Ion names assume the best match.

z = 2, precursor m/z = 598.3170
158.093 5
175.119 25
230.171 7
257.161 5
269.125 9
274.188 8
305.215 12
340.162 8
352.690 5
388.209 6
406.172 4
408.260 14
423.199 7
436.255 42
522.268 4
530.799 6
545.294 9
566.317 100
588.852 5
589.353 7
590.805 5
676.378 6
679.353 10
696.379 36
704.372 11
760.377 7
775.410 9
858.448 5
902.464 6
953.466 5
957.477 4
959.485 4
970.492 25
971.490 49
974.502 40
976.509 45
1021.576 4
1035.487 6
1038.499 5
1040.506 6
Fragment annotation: 175.119 y1 +R, 274.188 y2 +V, 760.377 y7, 436.255 b1 +[TMTpro]-M, 704.372 b4 +PGN, 775.410 b5 +A, 158.093 y1-17, 257.161 y2-17, 696.379 y7-64, 858.448 b6-64, 408.260 a1, 676.378 a4, 566.317 parent-64^2+, 269.125 int PGN, 340.162 int PGNA, 305.215 intact tag
Top candidate: [TMTpro]-MPGNAM[Oxidation]VR (almost certain, 99%)
Elemental formula: C43[13C]7H87N13[15N]2O14S2; Calculated monoisotopic mass: 1194.6174 Da; Explained intensity: 52%; Bond coverage: 5 of 7; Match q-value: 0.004; Neutral mass: 1194.619 Da; Order not fixed by the main ion series: P2-N4

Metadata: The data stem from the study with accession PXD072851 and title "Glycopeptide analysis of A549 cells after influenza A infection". Enzyme: trypsin. Ions fragmented via HCD.